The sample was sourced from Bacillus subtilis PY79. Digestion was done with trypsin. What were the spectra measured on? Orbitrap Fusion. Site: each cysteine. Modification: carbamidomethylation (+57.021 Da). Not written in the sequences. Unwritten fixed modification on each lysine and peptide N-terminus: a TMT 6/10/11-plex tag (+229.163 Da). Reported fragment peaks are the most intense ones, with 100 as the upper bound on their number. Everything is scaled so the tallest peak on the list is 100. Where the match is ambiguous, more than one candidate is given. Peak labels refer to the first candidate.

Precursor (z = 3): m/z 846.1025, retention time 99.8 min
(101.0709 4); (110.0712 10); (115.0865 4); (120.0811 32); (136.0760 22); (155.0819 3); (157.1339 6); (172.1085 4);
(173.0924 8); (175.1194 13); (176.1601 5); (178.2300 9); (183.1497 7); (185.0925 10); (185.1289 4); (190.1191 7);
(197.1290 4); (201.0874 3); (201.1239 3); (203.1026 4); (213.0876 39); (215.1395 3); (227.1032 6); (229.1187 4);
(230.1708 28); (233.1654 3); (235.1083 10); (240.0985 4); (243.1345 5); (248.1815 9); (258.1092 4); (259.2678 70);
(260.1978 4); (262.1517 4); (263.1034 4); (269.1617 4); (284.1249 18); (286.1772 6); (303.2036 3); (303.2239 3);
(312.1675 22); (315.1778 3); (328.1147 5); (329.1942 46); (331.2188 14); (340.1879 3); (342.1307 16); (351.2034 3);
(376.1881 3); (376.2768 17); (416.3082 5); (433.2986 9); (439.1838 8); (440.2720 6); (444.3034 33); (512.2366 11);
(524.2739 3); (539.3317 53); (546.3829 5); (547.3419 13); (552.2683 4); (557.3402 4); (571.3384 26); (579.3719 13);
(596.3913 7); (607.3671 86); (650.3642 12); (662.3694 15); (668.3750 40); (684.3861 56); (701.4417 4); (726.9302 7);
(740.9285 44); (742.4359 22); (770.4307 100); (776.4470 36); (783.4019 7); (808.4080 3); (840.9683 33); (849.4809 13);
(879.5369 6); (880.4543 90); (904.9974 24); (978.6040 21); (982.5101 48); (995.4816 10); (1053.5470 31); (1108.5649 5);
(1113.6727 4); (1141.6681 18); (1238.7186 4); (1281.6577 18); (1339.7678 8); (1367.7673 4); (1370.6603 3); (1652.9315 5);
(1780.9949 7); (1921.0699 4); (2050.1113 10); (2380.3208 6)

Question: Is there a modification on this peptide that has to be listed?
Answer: Modifications to report: none.

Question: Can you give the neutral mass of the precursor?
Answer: With 1.00728 as the proton mass, (m/z − 1.00728) × 3 = 2535.286 Da.

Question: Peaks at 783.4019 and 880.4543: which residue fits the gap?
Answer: The difference is 97.0524, which corresponds to proline (P), residue mass 97.0528.

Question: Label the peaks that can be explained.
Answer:
120.08 → imm F
136.08 → imm Y
155.08 → PG internal
157.13 → AI-CO internal
175.12 → y1
185.09 → PD-CO internal
185.13 → AI internal
201.12 → ID-CO internal
213.09 → PD internal
227.10 → EP internal
229.12 → ID internal
230.17 → whole tag
235.11 → DF-CO internal
263.10 → DF internal
284.12 → PDA internal
303.22 → a1
312.17 → y3-NH3
328.11 → DPD internal
329.19 → y3
331.22 → b1
340.19 → EPI internal
342.13 → PDE internal
376.19 → IDF internal
416.31 → a2
439.18 → PDEP internal
444.30 → b2
512.24 → PDAID internal
539.33 → y5
552.27 → PDEPI internal
579.37 → a3
607.37 → b3
650.36 → y6-H2O
668.38 → y6
742.44 → a4
770.43 → b4
783.40 → y7
849.48 → b5-H2O
880.45 → y8
982.51 → b6
995.48 → y9
1053.55 → b7
1108.56 → y10
1281.66 → b9
1370.66 → y12

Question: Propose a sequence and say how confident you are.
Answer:
- TLYYPDAIDFLDPDEPIPGR: near certain, 99%

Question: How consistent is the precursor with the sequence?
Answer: Since the calculated m/z is 846.0985, the error works out to +4.8 ppm.

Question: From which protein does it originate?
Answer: Uncharacterized FAD-linked oxidoreductase YvdP (yvdP, O06997), residues 282 to 301.

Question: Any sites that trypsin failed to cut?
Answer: There are none.

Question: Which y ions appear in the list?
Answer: y1, y3, y5, y6, y7, y8, y9, y10 and y12.